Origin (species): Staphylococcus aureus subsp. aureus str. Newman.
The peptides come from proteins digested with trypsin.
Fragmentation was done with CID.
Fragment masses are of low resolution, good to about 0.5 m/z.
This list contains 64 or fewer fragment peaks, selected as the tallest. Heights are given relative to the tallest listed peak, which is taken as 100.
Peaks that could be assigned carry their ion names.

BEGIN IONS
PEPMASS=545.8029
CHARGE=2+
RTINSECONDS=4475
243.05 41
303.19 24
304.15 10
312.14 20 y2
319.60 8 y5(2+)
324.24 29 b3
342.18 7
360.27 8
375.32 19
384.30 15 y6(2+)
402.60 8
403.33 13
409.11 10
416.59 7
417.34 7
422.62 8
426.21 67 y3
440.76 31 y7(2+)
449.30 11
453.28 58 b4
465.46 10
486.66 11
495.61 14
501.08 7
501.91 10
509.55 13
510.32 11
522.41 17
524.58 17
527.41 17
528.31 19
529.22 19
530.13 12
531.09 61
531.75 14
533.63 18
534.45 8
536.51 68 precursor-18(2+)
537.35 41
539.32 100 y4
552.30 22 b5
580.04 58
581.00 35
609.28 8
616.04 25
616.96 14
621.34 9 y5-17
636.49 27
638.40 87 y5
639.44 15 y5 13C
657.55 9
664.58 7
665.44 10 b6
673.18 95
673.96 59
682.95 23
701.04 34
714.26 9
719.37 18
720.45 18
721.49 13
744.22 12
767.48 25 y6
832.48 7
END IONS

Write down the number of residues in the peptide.
9 residues in total.

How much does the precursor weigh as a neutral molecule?
Neutral mass: 1089.591 Da; formula: (m/z − 1.00728) × 2.

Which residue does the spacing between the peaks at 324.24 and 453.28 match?
The step is 129.04; glutamate (E) has residue mass 129.04 and matches it.

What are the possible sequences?
1) [Gln->pyro-Glu]-QVLEVINHR | 99%